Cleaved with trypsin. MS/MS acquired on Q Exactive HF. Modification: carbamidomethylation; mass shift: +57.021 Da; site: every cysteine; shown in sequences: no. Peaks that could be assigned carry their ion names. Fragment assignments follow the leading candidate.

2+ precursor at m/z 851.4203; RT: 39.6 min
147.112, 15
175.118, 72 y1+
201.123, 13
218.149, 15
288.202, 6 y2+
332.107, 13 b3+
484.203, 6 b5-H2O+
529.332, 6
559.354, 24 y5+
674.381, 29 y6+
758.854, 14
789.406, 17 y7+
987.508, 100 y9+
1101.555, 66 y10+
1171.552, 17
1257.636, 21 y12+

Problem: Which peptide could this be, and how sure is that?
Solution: ESDLGVNPTDDGTIIR
Match confidence: secure

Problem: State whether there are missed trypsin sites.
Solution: None.

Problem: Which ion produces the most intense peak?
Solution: m/z: 987.508 | Ion: y9+ | Description: the last 9 residues (PTDDGTIIR), charge 1+

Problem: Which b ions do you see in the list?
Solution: b3.

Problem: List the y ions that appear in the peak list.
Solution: y1, y2, y5, y6, y7, y9, y10 and y12.